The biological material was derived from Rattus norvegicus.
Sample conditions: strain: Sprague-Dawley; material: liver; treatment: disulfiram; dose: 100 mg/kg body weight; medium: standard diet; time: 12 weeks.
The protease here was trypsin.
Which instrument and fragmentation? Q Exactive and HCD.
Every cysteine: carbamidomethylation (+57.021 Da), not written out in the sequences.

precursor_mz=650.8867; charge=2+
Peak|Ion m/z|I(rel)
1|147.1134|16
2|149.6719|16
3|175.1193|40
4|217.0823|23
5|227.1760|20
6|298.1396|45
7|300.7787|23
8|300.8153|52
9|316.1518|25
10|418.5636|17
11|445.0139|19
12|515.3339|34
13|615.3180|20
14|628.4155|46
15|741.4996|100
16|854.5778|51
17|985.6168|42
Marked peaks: 175.1193 (y_1 +R) | 515.3339 (y_5) | 628.4155 (y_6 +I) | 741.4996 (y_7 +I) | 854.5778 (y_8 +I) | 985.6168 (y_9 +M) | 217.0823 (b_2 +ES) | 316.1518 (b_3 +V) | 298.1396 (b_3-H2O) | 227.1760 (internal-II)
Match: ESVMIIIGALVR [99%]
Mods: none
Formula: C58H105N15O16S
Monoisotopic mass: 1299.7584 Da
Precursor mass error: +0.3 ppm
Matched intensity: 72%
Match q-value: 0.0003
Protein match: Microsomal triglyceride transfer protein large subunit (Mttp, D4A1W8)
Protein positions: 426-437
Organism: Rattus norvegicus
Precursor neutral mass: 1299.759 Da
Order not fixed by the main ion series: E1-S2, G8-V11